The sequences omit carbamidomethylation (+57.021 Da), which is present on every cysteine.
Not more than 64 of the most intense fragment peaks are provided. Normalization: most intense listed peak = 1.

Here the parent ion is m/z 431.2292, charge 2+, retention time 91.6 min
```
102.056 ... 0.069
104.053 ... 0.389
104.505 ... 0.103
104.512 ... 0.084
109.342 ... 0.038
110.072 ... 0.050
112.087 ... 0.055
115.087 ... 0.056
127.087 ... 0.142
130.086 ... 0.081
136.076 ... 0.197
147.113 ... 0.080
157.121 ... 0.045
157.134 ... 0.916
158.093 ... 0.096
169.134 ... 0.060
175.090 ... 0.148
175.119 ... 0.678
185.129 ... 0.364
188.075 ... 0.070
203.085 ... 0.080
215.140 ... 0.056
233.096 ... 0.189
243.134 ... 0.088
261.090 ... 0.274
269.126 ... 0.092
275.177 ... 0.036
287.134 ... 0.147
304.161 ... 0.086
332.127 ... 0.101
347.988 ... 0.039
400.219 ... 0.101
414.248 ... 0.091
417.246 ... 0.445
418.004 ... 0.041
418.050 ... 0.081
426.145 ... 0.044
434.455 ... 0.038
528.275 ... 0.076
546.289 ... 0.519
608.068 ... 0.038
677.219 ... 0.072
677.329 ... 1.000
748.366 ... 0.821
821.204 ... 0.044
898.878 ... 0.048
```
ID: LAMELER
Chance of being right: 99%
Monoisotopic mass: 860.4426 Da
Intensity explained: 80%
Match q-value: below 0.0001
Observed mass: 860.444 Da
Stretches of unproven order: none
Matched peaks: 677.329: y(5)+, 157.134: a(2)+, 748.366: y(6)+, 175.119: y(1)+, 546.289: y(4)+, 417.246: y(3)+, 104.053: imm(M), 185.129: b(2)+, 261.090: internal ME, 233.096: internal ME-CO, 175.090: internal AM-CO, 287.134: y(2)-NH3+, 400.219: y(3)-NH3+, 332.127: internal AME, 158.093: y(1)-NH3+, 243.134: internal EL, 304.161: y(2)+, 203.085: internal AM, 528.275: y(4)-H2O+, 102.056: imm(E), 215.140: internal EL-CO, 112.087: imm(R-NH3)

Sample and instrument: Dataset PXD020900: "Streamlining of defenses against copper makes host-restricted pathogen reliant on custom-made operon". The biological source of the sample is Bordetella bronchiseptica. Peptides were produced with trypsin as the protease. MS used: Q Exactive.